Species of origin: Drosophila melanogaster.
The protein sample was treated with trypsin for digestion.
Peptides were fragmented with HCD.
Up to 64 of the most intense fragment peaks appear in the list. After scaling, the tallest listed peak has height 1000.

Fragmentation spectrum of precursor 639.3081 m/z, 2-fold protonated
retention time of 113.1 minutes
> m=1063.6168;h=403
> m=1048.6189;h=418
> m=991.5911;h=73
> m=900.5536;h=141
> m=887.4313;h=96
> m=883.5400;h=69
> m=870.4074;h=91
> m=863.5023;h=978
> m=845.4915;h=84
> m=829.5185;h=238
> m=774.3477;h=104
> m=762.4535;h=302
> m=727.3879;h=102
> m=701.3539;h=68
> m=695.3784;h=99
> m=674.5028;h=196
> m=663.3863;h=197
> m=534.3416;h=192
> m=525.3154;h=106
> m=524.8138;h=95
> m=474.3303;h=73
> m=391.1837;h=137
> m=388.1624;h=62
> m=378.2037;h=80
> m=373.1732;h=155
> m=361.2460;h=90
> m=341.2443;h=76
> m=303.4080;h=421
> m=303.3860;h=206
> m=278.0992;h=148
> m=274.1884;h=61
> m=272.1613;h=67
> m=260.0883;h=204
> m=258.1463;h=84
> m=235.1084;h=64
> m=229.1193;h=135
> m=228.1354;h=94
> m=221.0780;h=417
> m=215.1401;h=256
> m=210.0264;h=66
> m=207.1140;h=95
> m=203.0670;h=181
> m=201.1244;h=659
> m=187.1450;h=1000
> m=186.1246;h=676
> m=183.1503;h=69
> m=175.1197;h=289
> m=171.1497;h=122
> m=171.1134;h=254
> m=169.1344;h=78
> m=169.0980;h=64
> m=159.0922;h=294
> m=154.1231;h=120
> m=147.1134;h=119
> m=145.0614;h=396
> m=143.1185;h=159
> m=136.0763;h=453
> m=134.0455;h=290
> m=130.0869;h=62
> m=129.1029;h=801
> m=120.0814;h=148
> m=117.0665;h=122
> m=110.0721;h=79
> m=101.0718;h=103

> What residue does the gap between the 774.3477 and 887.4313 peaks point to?
Gap: 113.0836 | Match: leucine or isoleucine (L/I) | Residue mass: 113.0841

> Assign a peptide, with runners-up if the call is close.
WSNIDTGILGSD, very high

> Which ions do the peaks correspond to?
y(1) (134.05) | Imm-W (159.09) | y(2)-H2O (203.07) | y(2) (221.08) | y(3)-H2O (260.09) | y(3) (278.10) | y(4)-H2O (373.17) | b(3) (388.16) | y(4) (391.18) | b(7) (774.35) | b(8)-NH3 (870.41) | b(8) (887.43)
Likely co-fragmented peptide: DIGKTVEFLVR, 2+, precursor 638.87. Ions: y(1) (175.12) | b(2) (229.12) | y(2) (274.19) | y(4) (534.34) | y(5) (663.39) | y(6) (762.45) | y(7) (863.50) | y(9) (1048.62)